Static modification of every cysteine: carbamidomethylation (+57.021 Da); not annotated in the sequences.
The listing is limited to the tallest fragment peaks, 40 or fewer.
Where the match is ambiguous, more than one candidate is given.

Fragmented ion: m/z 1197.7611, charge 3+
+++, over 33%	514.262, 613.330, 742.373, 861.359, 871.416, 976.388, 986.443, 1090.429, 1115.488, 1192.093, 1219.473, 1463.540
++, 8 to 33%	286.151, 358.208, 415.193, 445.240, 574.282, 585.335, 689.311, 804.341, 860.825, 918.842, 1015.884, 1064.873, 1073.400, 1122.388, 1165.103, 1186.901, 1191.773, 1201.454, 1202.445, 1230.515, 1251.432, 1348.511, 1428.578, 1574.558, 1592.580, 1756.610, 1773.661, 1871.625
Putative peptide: REEVVEEDEDS(+79.97)EDDDQEDEENDGDDESNPK, probability 99%
Explained intensity: 97%
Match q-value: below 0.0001
Marked peaks: y3 (358.21), y4 (445.24), y5 (574.28), y6 (689.31), y7 (804.34), y8 (861.36), y9 (976.39), y10 (1090.43), y11 (1219.47), y12 (1348.51), y13 (1463.54), y14 (1592.58), y15++ (860.83), b2 (286.15), b3 (415.19), b4 (514.26), b5 (613.33), b6 (742.37), b7 (871.42), b8 (986.44), b9 (1115.49), b10 (1230.52), b14 (1756.61), b15 (1871.63), b17++ (1064.87), b18++ (1122.39), b19++ (1186.90), b20++ (1251.43), y10-NH3 (1073.40), y11-H2O (1201.45), y11-NH3 (1202.45), b12-H3PO4 (1428.58), b15-H3PO4 (1773.66), b17-H3PO4++ (1015.88), a5 (585.34), precursor-H3PO4+++ (1165.10), precursor-NH3+++ (1192.09)

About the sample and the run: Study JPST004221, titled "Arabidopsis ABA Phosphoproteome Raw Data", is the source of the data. The sample under study is from Arabidopsis thaliana. Sample conditions: strain: Col-0; genotype: wild type; material: shoot; treatment: abscisic acid (ABA); dose: 50 µM; time: 90 min; extract: phosphopeptide enrichment (HAMMOC). Cleavage enzyme: trypsin. The spectra come from Q Exactive, and fragmentation was by HCD.